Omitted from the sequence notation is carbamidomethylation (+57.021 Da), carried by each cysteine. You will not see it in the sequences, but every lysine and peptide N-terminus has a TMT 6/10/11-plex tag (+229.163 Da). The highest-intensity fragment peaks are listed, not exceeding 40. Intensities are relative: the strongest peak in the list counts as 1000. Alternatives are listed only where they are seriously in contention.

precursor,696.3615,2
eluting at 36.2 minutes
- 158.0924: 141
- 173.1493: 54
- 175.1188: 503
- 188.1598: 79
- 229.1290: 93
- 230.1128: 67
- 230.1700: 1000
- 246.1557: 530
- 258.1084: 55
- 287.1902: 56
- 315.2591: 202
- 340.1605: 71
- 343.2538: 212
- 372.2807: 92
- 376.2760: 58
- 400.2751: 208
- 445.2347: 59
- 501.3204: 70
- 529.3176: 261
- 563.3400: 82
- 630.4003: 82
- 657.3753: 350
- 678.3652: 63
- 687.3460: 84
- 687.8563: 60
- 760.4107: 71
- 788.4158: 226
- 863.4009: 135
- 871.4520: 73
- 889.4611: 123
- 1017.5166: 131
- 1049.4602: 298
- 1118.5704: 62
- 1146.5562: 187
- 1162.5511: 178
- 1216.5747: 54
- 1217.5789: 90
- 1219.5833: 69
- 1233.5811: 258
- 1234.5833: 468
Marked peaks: 230.17 = intact tag | 246.16 = y2 | 175.12 = y1 | 657.38 = b4 | 1049.46 = y9 | 529.32 = b3 | 788.42 = b5 | 343.25 = b1 | 400.28 = b2 | 315.26 = a1 | 1146.56 = b8 | 158.09 = y1-NH3 | 863.40 = y7 | 1017.52 = b7 | 889.46 = b6 | 229.13 = y2-NH3 | 372.28 = a2 | 871.45 = b6-H2O | 501.32 = a3 | 230.11 = int. TQ | 1118.57 = a8 | 258.11 = int. EQ
Candidates, best first:
1. LGEQMTQEAR	confident
Elemental formula: C54[13C]4H99N16[15N]O20S
Share of listed intensity explained: 72%
Bond coverage: 9 of 9
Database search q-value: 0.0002
Precursor neutral mass: 1390.708 Da

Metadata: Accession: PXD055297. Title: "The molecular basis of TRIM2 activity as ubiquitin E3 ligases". Species listed for the study: Homo sapiens and Mus musculus. Sample details: method: TMT isobaric labelling, high pH reversed-phase fractionation, nanoLC-MS/MS DDA; fraction: fraction 7. For digestion, trypsin was used. MS/MS fragmentation: HCD.